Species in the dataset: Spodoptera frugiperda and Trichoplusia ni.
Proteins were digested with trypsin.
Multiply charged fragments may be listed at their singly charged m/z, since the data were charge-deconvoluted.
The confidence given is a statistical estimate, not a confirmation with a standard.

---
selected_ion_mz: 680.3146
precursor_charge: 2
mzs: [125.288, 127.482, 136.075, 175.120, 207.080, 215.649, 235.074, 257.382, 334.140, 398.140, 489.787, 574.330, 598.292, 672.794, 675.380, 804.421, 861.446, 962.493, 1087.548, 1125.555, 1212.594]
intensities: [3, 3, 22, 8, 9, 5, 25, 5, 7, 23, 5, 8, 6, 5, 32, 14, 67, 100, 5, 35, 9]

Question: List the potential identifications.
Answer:
* M(ox)SYTGETGQTIR [0.99]

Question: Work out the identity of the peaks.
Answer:
136.075 Imm-Y
175.120 y(1)
207.080 a(2)
235.074 b(2)
334.140 b(3)-CH4SO
398.140 b(3)
574.330 y(5)
598.292 y(11)-NH3++
675.380 y(6)
804.421 y(7)
861.446 y(8)
962.493 y(9)
1125.555 y(10)
1212.594 y(11)

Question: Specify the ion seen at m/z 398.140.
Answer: m/z 398.140 is assigned as b(3), that is, the first 3 residues (MSY), charge 1+.

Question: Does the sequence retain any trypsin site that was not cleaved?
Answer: No site was missed.